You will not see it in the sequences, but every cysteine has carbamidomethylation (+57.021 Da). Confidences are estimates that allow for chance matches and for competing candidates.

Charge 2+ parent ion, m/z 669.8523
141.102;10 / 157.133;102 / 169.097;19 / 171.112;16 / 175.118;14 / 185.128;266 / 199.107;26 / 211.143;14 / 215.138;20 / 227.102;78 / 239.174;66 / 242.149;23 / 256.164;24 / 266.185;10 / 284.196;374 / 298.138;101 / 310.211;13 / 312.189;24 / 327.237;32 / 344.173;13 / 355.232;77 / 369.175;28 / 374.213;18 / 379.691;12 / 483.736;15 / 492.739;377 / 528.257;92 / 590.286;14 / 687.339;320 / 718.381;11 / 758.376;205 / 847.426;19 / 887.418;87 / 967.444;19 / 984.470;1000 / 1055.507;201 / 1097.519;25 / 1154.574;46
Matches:
* ALVAPEAPSEQAR: high, 99%
Calculated mass: 1337.6939 Da
Error: -2.9 ppm
Protein match: Ubiquitin carboxyl-terminal hydrolase MINDY-3 (MINDY3, Q9H8M7)
Residues: 297-309
Taxon: Homo sapiens
Precursor neutral mass: 1337.690 Da
Order not fixed by the main ion series: A1-L2, S9-E10, Q11-A12
Peak assignments: [(141.102, "AP-CO internal"), (157.133, "a2"), (169.097, "AP internal"), (171.112, "VA internal"), (175.118, "y1"), (185.128, "b2"), (199.107, "PE-CO internal"), (227.102, "PE internal"), (266.185, "b3-H2O"), (284.196, "b3"), (298.138, "APE internal"), (327.237, "a4"), (344.173, "y6(2+)"), (355.232, "b4"), (369.175, "APEA internal"), (374.213, "y3"), (379.691, "y7(2+)"), (483.736, "y9-H2O(2+)"), (492.739, "y9(2+)"), (528.257, "y10(2+)"), (590.286, "y5"), (687.339, "y6"), (758.376, "y7"), (887.418, "y8"), (967.444, "y9-NH3"), (984.470, "y9"), (1055.507, "y10"), (1154.574, "y11")]

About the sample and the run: The sample derives from Homo sapiens. Acquired with HCD fragmentation.